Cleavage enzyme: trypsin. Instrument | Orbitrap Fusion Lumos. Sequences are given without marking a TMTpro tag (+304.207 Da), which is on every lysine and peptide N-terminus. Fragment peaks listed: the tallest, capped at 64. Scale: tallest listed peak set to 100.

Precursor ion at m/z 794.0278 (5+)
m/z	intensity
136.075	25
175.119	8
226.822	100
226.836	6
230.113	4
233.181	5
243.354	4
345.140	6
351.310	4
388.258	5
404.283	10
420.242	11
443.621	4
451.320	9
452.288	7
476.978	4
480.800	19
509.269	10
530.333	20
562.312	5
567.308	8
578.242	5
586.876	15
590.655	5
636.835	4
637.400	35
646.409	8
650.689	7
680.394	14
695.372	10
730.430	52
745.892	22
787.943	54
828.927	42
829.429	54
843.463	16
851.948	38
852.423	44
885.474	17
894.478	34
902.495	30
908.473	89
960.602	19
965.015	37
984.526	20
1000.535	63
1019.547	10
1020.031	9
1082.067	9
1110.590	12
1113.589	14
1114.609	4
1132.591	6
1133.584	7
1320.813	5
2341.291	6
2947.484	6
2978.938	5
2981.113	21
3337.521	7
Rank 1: VLENAEGDRTTPS(fo)IIAYTQDGETLVGQPAKR, probability 0.85
Monoisotopic mass: 3965.0991 Da; Precursor error: +0.9 ppm; Order not shown by the fragments: L2-E3, N4-D8, R9-T10, P12-I14, T18-Q19, G21-E22, A29-K30
Annotation: 136.075 is imm Y, 175.119 is y1, 226.822 is y3^3+, 230.113 is int(TQ), 345.140 is int(TQD), 388.258 is y4^2+, 404.283 is b1, 452.288 is y5^2+, 480.800 is y6^2+, 530.333 is y7^2+, 586.876 is y8^2+, 637.400 is y9^2+, 646.409 is b3, 695.372 is b10^2+, 730.430 is y11^2+, 745.892 is b11^2+, 787.943 is y12^2+, 843.463 is y13-NH3^2+, 902.495 is y14^2+, 908.473 is b14^2+, 965.015 is b15^2+, 1000.535 is b16^2+, 1019.547 is y16^2+, 1082.067 is b17^2+, 1132.591 is b8, 1133.584 is b8 M+1